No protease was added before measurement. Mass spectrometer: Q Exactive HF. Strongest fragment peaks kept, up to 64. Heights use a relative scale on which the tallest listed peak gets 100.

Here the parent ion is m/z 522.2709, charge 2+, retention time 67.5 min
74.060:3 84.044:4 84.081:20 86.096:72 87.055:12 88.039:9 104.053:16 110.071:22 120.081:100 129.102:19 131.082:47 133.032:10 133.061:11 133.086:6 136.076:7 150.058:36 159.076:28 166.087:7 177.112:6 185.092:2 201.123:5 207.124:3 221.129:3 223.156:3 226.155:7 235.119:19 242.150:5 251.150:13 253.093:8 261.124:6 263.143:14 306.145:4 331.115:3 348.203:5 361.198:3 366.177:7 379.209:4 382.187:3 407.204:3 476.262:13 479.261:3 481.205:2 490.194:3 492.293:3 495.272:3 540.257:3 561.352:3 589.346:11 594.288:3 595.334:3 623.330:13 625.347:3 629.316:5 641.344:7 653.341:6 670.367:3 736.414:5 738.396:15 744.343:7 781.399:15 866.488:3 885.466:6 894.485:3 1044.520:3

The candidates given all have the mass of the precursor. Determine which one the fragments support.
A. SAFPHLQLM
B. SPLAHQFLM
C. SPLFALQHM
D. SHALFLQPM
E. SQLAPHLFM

A - SAFPHLQLM.

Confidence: high
Fragment assignments:
150.058  y1
263.143  y2
641.344  y5
738.396  y6
885.466  y7
159.076  b2
306.145  b3
540.257  b5
653.341  b6
781.399  b7
894.485  b8
131.082  a2
625.347  a6
866.488  a8
207.124  int(PH-CO)
223.156  int(HL-CO)
235.119  int(PH)
242.150  int(LQ)
251.150  int(HL)
348.203  int(PHL)
379.209  int(HLQ)
382.187  int(FPH)
476.262  int(PHLQ)
492.293  int(HLQL)
495.272  int(FPHL)
589.346  int(PHLQL)
84.044  immonium Q-NH3
86.096  immonium L/I
104.053  immonium M
110.071  immonium H
120.081  immonium F